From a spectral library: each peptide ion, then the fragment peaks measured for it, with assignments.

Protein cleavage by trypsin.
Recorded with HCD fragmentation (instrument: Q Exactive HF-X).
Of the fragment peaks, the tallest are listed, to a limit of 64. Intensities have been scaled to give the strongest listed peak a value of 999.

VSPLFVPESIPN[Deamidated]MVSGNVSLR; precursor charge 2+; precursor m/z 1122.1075
120.083 43 Imm-F
175.121 41 y(1)
177.862 41
183.152 63 int(PL-CO)
211.147 133 int(PL)
227.104 27 int(PE)
228.174 34
243.138 51
266.153 48 b(3)-H2O
284.163 30 b(3)
298.180 74 int(SPL)
300.939 62
314.140 50 int(PES)
358.217 307 y(3)-NH3
369.255 40 a(4)
375.243 59 y(3)
385.144 39
397.251 102 b(4)
399.226 30
409.214 51
427.225 69 int(PESI)
429.293 124
433.250 33
445.250 127 int(SPLF)
456.323 87
457.284 229 y(4)-NH3
475.296 29
499.301 33
509.284 60
516.325 107 a(5)
526.307 113 b(5)-H2O
544.320 518 b(5)
556.361 57
587.805 42 y(11)++
598.366 45
615.395 92 a(6)
625.378 117 b(6)-H2O
643.390 428 b(6)
645.377 29 y(6)
732.411 37 y(7)
800.915 113 y(15)++
831.479 39 y(8)
847.150 48
850.445 29 y(16)++
883.503 35
953.542 93
962.520 278 y(9)
1029.049 29 y(19)++
1051.591 37 b(10)-H2O
1069.605 45 b(10)
1077.547 68 y(10)
1100.609 28
1156.586 30 y(11)-H2O
1174.603 795 y(11)
1215.639 28
1287.687 32 y(12)
1289.686 28
1374.725 69 y(13)
1378.707 28
1462.730 29
1582.819 28 y(15)-H2O
1583.841 36
1600.821 999 y(15)
1699.888 95 y(16)
Assignment confidence: firm, 99%

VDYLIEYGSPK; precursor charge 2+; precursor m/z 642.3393
120.082 369
129.104 107 y(1)-H2O
136.077 999 Imm-Y
143.120 80
145.099 51
147.115 102 y(1)
159.079 114
169.100 77
169.136 70
171.115 69
173.094 65
175.121 167
181.099 63
187.110 167 a(2)
187.146 62
197.131 86
200.142 65
204.137 161
215.106 282 b(2)
215.141 85 int(IE-CO)
217.084 52
226.158 59 y(2)-H2O
243.137 53 int(IE)
244.169 303 y(2)
249.163 199 int(YL-CO)
263.105 76
277.158 132 int(YL)
279.102 58 int(DY)
288.138 74
312.159 53
331.203 117 y(3)
350.138 56 int(EYG)
364.154 55
378.171 395 b(3)
388.224 87 y(4)
392.187 84 int(DYL)
395.209 70
408.246 129
421.175 64
445.251 58
463.265 55 a(4)
482.242 170
491.255 65 b(4)
504.214 59
522.221 69
551.290 193 y(5)
553.280 350
586.333 267 b(5)-H2O
635.328 81
638.379 58
652.349 666
662.324 79 y(6)-H2O
679.350 50
680.333 328 y(6)
765.434 266
793.419 539 y(7)
821.904 59
866.485 210
906.505 192 y(8)
981.514 225
1069.570 165 y(9)
1112.567 58
1128.583 69
1184.596 102 y(10)
Assignment confidence: firm, 99%